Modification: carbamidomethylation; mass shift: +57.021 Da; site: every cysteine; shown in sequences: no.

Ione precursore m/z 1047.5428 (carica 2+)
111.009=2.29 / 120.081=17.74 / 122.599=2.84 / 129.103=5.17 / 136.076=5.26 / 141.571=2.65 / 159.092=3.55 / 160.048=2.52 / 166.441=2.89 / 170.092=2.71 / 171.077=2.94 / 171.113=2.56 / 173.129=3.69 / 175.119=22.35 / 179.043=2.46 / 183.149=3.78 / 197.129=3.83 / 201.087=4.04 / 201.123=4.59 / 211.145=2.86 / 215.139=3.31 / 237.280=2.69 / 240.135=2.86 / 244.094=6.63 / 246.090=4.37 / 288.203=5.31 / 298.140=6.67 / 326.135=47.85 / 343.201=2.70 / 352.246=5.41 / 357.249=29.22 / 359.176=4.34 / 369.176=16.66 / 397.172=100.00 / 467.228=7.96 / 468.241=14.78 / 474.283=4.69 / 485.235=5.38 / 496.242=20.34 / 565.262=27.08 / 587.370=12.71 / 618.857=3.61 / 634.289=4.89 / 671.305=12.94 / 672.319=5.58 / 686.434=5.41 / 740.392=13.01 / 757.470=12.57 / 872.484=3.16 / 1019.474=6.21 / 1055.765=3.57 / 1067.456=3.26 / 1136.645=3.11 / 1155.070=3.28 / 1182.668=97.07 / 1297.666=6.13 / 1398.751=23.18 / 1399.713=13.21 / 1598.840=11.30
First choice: (pyro)-QDVAVSLTDPAAADAVLWLR
How sure: 99%
Also possible: none
Molecular formula: C94H148N24O30
Calculated monoisotopic mass: 2093.0793 Da
Error: -3.9 ppm
Bonds covered: 12 of 19
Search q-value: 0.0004
Source protein: Uncharacterized protein (Tb10.61.3130, Q388M0)
Residues: 470-489
Species: Trypanosoma brucei
Measured neutral mass: 2093.071 Da
Order not fixed by the main ion series: Q1-V3, S6-L7, T8-D9, P10-A13
Fragment annotation: Imm-W (159.092); VA internal (171.113); SL-CO internal (173.129); y1 (175.119); LT-H2O internal (197.129); SL internal (201.123); LT internal (215.139); PAA internal (240.135); y2 (288.203); a3 (298.140); b3 (326.135); a4 (369.176); b4 (397.172); y3 (474.283); b5 (496.242); b6-H2O (565.262); y4 (587.370); y5 (686.434); y6 (757.470); y7 (872.484); y11 (1182.668); y13 (1398.751); y15 (1598.840)

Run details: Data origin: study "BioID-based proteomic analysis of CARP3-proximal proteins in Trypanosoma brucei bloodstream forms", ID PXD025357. The sample under study is from Trypanosoma brucei. The sample was digested using trypsin. The instrument used was Q Exactive. Note that fragments of known charge are reported as if singly charged.